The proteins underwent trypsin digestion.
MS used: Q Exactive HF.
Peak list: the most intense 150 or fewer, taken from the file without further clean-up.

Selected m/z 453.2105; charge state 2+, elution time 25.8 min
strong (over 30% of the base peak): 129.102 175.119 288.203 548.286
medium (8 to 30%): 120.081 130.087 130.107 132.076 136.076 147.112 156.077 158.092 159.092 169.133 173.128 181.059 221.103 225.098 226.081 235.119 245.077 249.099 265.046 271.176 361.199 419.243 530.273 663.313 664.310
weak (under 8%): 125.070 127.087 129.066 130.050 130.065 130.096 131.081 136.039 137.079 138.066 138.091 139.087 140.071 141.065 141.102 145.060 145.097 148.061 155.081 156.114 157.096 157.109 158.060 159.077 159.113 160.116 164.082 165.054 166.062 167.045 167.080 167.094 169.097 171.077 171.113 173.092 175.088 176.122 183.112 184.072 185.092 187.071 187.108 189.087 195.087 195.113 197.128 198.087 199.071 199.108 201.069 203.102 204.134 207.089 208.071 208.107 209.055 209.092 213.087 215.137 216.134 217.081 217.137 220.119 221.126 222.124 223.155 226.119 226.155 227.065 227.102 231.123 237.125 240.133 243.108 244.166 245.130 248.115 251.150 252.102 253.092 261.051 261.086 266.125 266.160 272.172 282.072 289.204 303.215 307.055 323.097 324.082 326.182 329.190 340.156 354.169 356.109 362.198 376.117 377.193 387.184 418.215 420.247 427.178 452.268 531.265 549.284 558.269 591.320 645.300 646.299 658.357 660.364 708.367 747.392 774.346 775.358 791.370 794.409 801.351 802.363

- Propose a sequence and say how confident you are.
  1. NQDEMIR (0.90)
2. NQDEMLR (0.05)

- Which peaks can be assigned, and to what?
  175.119 is y1; 288.203 is y2; 419.243 is y3; 548.286 is y4; 663.313 is y5; 791.370 is y6; 243.108 is b2; 157.109 is y1-H2O; 158.092 is y1-NH3; 271.176 is y2-NH3; 530.273 is y4-H2O; 531.265 is y4-NH3; 645.300 is y5-H2O; 774.346 is y6-NH3; 387.184 is y6-H2O^2; 225.098 is b2-H2O; 226.081 is b2-NH3; 376.117 is int. DEM; 176.122 is y1 iso1; 289.204 is y2 iso1; 420.247 is y3 iso1

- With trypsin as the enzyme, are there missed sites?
  Zero.

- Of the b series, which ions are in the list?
  b2.